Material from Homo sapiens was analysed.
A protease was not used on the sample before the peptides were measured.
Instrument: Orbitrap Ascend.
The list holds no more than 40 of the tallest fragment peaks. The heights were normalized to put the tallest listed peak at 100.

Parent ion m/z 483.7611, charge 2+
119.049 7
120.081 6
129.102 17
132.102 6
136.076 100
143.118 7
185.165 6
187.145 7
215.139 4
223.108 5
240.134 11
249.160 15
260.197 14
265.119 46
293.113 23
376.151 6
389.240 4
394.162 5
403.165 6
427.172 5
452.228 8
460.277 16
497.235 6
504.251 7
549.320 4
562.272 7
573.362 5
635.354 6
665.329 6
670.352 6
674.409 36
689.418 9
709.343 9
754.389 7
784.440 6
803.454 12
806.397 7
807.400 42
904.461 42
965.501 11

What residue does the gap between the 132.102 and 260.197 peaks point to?
For a gap of 128.095, the match is lysine (K), with residue mass 128.095.

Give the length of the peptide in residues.
Its length is 8 residues.

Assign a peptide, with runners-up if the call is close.
YETIAEKL (99%)

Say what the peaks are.
132.102  y1
260.197  y2
389.240  y3
460.277  y4
573.362  y5
674.409  y6
803.454  y7
293.113  b2
394.162  b3
376.151  b3-H2O
265.119  a2
187.145  internal TI-CO
215.139  internal TI
136.076  Imm-Y

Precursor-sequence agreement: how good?
Calculated m/z 483.7608 implies an error of +0.7 ppm.

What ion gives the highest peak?
Identity of m/z 136.076: Imm-Y - the immonium ion of tyrosine.